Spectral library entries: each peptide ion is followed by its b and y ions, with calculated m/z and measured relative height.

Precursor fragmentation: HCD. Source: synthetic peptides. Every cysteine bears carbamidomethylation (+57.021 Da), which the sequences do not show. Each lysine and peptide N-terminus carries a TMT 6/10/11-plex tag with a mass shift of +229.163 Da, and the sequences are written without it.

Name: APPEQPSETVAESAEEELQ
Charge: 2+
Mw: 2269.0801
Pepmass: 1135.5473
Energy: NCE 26
peak,Product m/z,Abundance,Annotation
1,147.076,0.300,y1
2,260.160,0.400,y2
3,301.207,0.970,b1
4,389.203,0.090,y3
5,398.260,0.080,b2
6,518.246,0.080,y4
7,647.288,0.070,y5
8,718.325,0.060,y6
9,752.414,1.000,b5
10,805.357,0.100,y7
11,934.400,0.040,y8
12,936.499,0.090,b7
13,1005.437,0.110,y9
14,1065.541,0.270,b8
15,1166.589,0.250,b9
16,1265.657,0.700,b10
17,1336.695,0.330,b11
18,1465.737,0.440,b12
19,1518.681,0.060,y14
20,1552.769,0.150,b13
21,1623.806,0.110,b14
22,1752.849,0.080,b15
23,1881.891,0.040,b16

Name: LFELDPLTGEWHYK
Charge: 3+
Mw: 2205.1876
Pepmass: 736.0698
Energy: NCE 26
peak,Product m/z,Abundance,Annotation
1,338.703,0.370,y3^2
2,343.254,0.120,b1
3,376.276,0.410,y1
4,431.742,0.340,y4^2
5,490.323,0.050,b2
6,496.264,0.050,y5^2
7,524.774,0.150,y6^2
8,539.339,0.670,y2
9,575.298,0.110,y7^2
10,619.365,0.090,b3
11,676.398,0.370,y3
12,680.367,0.720,y9^2
13,732.449,0.090,b4
14,834.435,0.120,b12^2
15,847.476,1.000,b5
16,862.477,0.120,y4
17,1048.541,0.090,y6
18,1057.613,0.080,b7
19,1149.589,0.080,y7
20,1344.725,0.180,b10
21,1530.804,0.040,b11

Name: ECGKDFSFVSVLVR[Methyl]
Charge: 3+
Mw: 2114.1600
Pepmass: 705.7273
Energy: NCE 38
peak,Product m/z,Abundance,Annotation
1,189.135,1.000,y1
2,288.203,0.040,y2
3,359.213,0.230,b1
4,401.287,0.060,y3
5,467.265,0.080,b4^2
6,500.355,0.020,y4
7,519.243,0.080,b2
8,524.779,0.810,b5^2
9,576.265,0.020,b3
10,587.388,0.130,y5
11,598.313,0.090,b6^2
12,641.829,0.250,b7^2
13,686.456,0.120,y6
14,715.363,0.290,b8^2
15,764.897,0.190,b9^2
16,770.458,0.020,y11^2
17,798.969,0.020,y12^2
18,808.413,0.280,b10^2
19,833.524,0.050,y7
20,857.947,0.150,b11^2
21,878.984,0.070,y13^2
22,914.489,0.070,b12^2
23,920.556,0.080,y8
24,964.024,0.030,b13^2
25,1067.625,0.230,y9
26,1182.652,0.030,y10

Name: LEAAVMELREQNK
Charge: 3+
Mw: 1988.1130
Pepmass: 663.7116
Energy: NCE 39
peak,Product m/z,Abundance,Annotation
1,343.254,0.270,b1
2,376.276,0.216,y1
3,452.264,0.054,y5^2
4,472.297,0.297,b2
5,490.319,0.216,y2
6,508.806,1.000,y6^2
7,543.334,0.216,b3
8,614.371,0.459,b4
9,618.377,0.189,y3
10,621.858,0.081,b9^2
11,638.848,0.027,y8^2
12,688.382,0.081,y9^2
13,713.440,0.514,b5
14,723.900,0.081,y10^2
15,747.420,0.216,y4
16,750.408,0.027,b11^2
17,759.419,0.270,y11^2
18,807.430,0.054,b12^2
19,823.940,0.270,y12^2
20,844.480,0.216,b6
21,973.523,0.243,b7
22,1086.607,0.027,b8
23,1276.688,0.027,y8